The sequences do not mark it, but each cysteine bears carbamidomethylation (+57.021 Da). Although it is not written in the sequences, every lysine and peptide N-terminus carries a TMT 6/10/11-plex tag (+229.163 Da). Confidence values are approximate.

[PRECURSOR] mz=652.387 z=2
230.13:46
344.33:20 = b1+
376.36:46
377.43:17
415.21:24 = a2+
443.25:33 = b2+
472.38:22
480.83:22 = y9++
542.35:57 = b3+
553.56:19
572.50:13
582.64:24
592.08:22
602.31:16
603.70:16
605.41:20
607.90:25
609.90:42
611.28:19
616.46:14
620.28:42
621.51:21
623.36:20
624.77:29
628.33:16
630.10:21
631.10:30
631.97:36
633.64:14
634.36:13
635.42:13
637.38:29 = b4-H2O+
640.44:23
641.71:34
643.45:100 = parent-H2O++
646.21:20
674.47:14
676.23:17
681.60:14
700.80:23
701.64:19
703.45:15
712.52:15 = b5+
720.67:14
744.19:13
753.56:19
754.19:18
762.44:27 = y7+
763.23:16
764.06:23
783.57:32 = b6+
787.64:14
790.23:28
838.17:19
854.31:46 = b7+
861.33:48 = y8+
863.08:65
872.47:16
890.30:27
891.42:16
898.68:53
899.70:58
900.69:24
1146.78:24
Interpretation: NVVLGAAQFR
Probability correct: 95%
Modified residues: only the fixed ones | Calculated monoisotopic mass: 1302.7611 Da | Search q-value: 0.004 | Order not fixed by the main ion series: L4-G5, Q8-R10

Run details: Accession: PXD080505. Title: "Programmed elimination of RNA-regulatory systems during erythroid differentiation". Species in the dataset: Homo sapiens and Mus musculus. Sample details: material: sorted blood reticulocytes; method: TMT multiplexed, SPS-MS3 with FAIMS; fraction: BPRP fraction 01. The protein sample was treated with trypsin for digestion. The fragmentation method was CID. MS2 resolution: low (0.5 m/z tolerance).